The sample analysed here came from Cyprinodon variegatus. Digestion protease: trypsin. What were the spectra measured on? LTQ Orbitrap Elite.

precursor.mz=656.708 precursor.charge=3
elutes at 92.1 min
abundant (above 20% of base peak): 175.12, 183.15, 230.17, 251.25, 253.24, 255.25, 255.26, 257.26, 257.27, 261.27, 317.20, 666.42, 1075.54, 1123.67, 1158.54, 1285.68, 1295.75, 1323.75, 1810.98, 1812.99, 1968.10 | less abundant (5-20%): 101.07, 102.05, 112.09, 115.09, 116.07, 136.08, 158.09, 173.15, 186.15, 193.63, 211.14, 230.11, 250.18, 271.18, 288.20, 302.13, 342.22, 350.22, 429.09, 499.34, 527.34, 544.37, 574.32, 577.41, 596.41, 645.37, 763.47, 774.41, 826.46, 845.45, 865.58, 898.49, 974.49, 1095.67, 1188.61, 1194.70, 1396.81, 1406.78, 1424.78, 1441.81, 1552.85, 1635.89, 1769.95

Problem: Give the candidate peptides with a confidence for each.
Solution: [TMT6plex]-SPLRPLTEAETQQLR
Probability correct: 0.99

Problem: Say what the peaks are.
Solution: 175.12 -> y1 | 288.20 -> y2 | 645.37 -> y5 | 774.41 -> y6 | 845.45 -> y7 | 974.49 -> y8 | 1075.54 -> y9 | 1285.68 -> y11 | 826.46 -> y14++ | 317.20 -> b1 | 527.34 -> b3 | 342.22 -> b4++ | 1123.67 -> b8 | 1194.70 -> b9 | 1323.75 -> b10 | 1552.85 -> b12 | 158.09 -> y1-NH3 | 271.18 -> y2-NH3 | 666.42 -> b4-NH3 | 763.47 -> b5-NH3 | 1406.78 -> b11-H2O | 499.34 -> a3 | 1095.67 -> a8 | 1295.75 -> a10 | 1968.10 -> parent | 302.13 -> int(TEA) | 101.07 -> imm Q | 102.05 -> imm E | 112.09 -> imm R-NH3 | 230.17 -> intact tag